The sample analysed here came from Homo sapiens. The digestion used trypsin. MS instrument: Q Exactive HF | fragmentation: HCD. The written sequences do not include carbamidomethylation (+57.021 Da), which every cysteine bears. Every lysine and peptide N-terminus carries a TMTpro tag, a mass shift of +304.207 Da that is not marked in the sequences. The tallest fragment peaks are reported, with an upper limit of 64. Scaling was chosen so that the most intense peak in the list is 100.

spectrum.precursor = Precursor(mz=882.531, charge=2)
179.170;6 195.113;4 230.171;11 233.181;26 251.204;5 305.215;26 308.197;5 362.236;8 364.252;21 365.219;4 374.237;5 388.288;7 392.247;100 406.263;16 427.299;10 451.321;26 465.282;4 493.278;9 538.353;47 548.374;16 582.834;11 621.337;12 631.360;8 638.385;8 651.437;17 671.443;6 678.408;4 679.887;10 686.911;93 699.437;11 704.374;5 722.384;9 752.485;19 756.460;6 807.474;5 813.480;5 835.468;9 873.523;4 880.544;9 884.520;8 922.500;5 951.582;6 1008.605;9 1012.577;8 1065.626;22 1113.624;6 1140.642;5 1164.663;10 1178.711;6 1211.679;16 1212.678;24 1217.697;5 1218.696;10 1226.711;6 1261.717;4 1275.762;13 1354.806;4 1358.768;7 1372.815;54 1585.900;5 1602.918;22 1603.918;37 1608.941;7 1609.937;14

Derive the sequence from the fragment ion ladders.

With m/z 882.531 and charge 2+, the precursor has a neutral mass of 1763.047 Da.

y series (read from the C-terminus; start 19.018, water plus a proton):
y1 451.321: +432.303 = K(+304.21)
y2 538.353: +87.032 = S
y3 651.437: +113.084 = L/I
y4 752.485: +101.048 = T
y5 880.544: +128.059 = Q
y6 951.582: +71.038 = A
y7 1008.605: +57.023 = G
y8 1065.626: +57.021 = G
y9 1178.711: +113.085 = L/I
y10 1275.762: +97.051 = P
y11 1372.815: +97.053 = P
Difference between MH+ and the last y ion: 391.24 = S with the terminal +304.21

b series read N-terminus first; origin at a proton (1.007):
b1 392.247: +391.240 = S with the terminal +304.21
b? 699.437: +307.190 = a gap, left open
b? 756.460: +57.023 = G
b? 813.480: +57.020 = G
b? 884.520: +71.040 = A
b? 1012.577: +128.057 = Q
b? 1113.624: +101.047 = T
b? 1226.711: +113.087 = L/I
Gap from the last b ion to MH+ - H2O: 519.33 = possibly K(+304.21) + S (order not shown)

Calculated mass 1763.044 Da; matched peptide SPPLGGAQTISK. Note that the steps do not separate L from I.

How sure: 0.99
Annotation: 451.321 y1, 538.353 y2, 651.437 y3, 752.485 y4, 880.544 y5, 951.582 y6, 1008.605 y7, 1065.626 y8, 1178.711 y9, 1275.762 y10, 638.385 y10++, 1372.815 y11, 686.911 y11++, 392.247 b1, 699.437 b4, 756.460 b5, 813.480 b6, 884.520 b7, 1012.577 b8, 1113.624 b9, 1226.711 b10, 1354.806 y11-H2O, 364.252 a1, 671.443 a4, 873.523 p-H2O++, 195.113 int. PP, 308.197 int. PPL, 365.219 int. PPLG, 493.278 int. PPLGGA, 305.215 intact tag